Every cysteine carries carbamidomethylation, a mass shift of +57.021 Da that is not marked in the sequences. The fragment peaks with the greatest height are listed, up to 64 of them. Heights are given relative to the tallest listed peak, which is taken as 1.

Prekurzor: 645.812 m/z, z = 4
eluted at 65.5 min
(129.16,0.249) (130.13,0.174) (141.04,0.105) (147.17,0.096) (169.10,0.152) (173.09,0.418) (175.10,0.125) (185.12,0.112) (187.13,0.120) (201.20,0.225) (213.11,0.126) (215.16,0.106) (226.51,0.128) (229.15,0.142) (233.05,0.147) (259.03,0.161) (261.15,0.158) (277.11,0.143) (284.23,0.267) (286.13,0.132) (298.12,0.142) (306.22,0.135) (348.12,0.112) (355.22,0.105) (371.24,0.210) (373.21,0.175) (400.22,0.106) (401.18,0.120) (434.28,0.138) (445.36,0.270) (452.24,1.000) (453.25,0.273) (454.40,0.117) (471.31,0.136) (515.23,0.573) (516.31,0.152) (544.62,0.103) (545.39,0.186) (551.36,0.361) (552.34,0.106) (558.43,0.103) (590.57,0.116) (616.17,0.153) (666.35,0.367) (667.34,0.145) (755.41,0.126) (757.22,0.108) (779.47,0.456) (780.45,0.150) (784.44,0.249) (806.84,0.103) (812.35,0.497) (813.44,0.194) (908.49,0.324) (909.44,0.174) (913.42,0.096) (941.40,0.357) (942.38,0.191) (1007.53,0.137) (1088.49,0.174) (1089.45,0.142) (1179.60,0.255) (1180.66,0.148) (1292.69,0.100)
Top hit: RNEDEPAEM(+15.99)LSIGDVEIDVPAHK, 99%
Intensity explained: 62%
Bond coverage: 17 of 22
Organism: Mycolicibacterium smegmatis
Precursor neutral mass: 2579.219 Da
Residues whose order the peaks leave open: R1-E3, E5-P6, L10-S11, G13-D14
Peak annotations:
  452.24 y4
  515.23 b4
  812.35 b7
  779.47 y7
  666.35 y6
  551.36 y5
  941.40 b8
  908.49 y8
  453.25 y4+i
  284.23 y2
  1179.60 y11
  129.16 a1
  371.24 b6^2
  813.44 b7+i
  942.38 b8+i
  1088.49 b9
  909.44 y8+i
  516.31 b4+i
  780.45 y7+i
  1180.66 y11+i
  667.34 y6+i
  1089.45 b9+i
  434.28 y4-H2O
  1007.53 y9
  471.31 b8^2
  590.57 y11^2 or y16^3
  552.34 y5+i
  400.22 b3
  355.22 y3
  1292.69 y12
  913.42 a8
  147.17 y1

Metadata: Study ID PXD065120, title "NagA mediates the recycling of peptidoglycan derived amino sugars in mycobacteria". Sample source (organism): Mycolicibacterium smegmatis. Sample details: material: whole cells; medium: Middlebrook 7H9; time: mid-exponential phase (OD600 0.8); genotype: wild type. Proteolysis: trypsin. The peptides were measured on Orbitrap Fusion. Expect fragment mass errors of up to 0.5 m/z.